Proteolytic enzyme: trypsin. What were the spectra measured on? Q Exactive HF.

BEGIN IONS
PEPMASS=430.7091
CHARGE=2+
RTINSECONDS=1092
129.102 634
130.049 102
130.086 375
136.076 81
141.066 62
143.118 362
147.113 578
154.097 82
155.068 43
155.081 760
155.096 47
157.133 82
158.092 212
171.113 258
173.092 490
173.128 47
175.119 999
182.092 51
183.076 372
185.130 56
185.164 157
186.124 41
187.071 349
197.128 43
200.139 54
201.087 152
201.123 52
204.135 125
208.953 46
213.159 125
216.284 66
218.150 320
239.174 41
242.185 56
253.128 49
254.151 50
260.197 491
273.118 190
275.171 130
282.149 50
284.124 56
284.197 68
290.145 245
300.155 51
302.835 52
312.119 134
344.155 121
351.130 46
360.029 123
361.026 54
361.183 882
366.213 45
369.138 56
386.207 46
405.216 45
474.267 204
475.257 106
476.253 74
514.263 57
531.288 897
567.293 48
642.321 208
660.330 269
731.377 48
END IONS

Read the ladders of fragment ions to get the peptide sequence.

The 2+ precursor at m/z 430.7091 corresponds to a neutral mass of 859.404 Da.

Here is the y series, read from the C-terminus and starting from water plus a proton (19.018):
y1 175.119: +156.101 = R
y2 290.145: +115.026 = D
y3 361.183: +71.038 = A
y4 474.267: +113.084 = L/I
y5 531.288: +57.021 = G
y6 660.330: +129.042 = E
Remaining mass between the last y ion and MH+: 200.08 = possibly A + E (order not shown)

What the steps support is (200.08 Da)EGLADR; they leave the rest open. Leu and Ile weigh the same, so both are written L.

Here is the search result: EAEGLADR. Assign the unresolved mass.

200.08 Da is EA, whose residues add up to 200.080.
Peptide mass: 859.404 Da (calculated).

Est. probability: 99%
What each peak is:
143.118	int(GL-28)
157.133	int(LA-28)
158.092	y1-17
171.113	int(GL)
173.092	a2
175.119	y1
183.076	b2-18
185.130	int(LA)
187.071	int(EG)
201.087	b2
273.118	y2-17
290.145	y2
300.155	int(EGL)
312.119	b3-18
344.155	y3-17
361.183	y3
369.138	b4-18
474.267	y4
514.263	y5-17
531.288	y5
642.321	y6-18
660.330	y6